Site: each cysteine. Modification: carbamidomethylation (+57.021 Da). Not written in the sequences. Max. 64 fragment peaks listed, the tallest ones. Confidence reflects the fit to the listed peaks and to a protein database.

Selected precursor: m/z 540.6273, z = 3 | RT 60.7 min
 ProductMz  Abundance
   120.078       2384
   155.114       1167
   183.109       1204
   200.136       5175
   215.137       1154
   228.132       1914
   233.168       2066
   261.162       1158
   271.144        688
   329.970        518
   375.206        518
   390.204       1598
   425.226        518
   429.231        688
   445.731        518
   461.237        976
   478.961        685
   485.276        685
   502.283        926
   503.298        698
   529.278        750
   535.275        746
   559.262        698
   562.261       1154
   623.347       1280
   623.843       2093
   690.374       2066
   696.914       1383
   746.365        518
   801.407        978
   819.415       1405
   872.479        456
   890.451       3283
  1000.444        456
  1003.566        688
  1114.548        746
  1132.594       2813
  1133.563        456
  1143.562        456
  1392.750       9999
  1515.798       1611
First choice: NIFLEIAEKTENAK [almost certain]
Modified residues: none
Formula: C72H118N18O24
Calculated monoisotopic mass: 1618.8566 Da
Explained intensity: 66%
Bond coverage: 8 of 13
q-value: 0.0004
Ions assigned:
m/z 120.078: Imm-F
m/z 200.136: a2
m/z 228.132: b2
m/z 233.168: internal IF-CO
m/z 261.162: internal IF
m/z 375.206: b3
m/z 390.204: internal FLE
m/z 445.731: y8^2
m/z 461.237: y4
m/z 502.283: y9^2
m/z 623.347: y11^2
m/z 690.374: y6
m/z 801.407: y7-H2O
m/z 819.415: y7
m/z 890.451: y8
m/z 1132.594: y10
m/z 1392.750: y12

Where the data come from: Protein digestion was performed with trypsin.